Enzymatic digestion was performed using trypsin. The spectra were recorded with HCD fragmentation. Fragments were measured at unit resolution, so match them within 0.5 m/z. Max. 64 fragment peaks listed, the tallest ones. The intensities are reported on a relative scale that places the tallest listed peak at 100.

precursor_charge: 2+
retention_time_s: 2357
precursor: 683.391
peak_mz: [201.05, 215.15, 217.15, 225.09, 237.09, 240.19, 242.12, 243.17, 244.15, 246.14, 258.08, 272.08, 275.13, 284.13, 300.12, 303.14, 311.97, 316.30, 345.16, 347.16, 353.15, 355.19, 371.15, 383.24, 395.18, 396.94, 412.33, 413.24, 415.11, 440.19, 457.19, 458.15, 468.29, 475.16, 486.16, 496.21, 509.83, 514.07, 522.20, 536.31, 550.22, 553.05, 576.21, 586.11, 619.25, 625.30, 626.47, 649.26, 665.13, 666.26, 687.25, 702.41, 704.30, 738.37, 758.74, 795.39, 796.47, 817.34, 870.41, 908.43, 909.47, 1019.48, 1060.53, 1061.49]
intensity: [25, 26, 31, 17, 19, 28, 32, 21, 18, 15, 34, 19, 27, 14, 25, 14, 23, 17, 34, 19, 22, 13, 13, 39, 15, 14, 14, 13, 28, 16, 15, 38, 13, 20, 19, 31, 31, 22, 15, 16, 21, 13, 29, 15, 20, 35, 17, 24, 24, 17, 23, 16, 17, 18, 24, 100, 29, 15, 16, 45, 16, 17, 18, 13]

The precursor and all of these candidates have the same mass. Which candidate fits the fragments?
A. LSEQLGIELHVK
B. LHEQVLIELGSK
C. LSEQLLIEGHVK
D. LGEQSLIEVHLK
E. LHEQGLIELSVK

Answer: A

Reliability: 99%
Matched peaks:
y2: 246.14
y3: 383.24
y4: 496.21
y5: 625.30
y6: 738.37
y7: 795.39
y8: 908.43
b2: 201.05
b4: 458.15
b8: 870.41
y9-NH3: 1019.48
b4-H2O: 440.19
y5 iso1: 626.47
y7 iso1: 796.47
y8 iso1: 909.47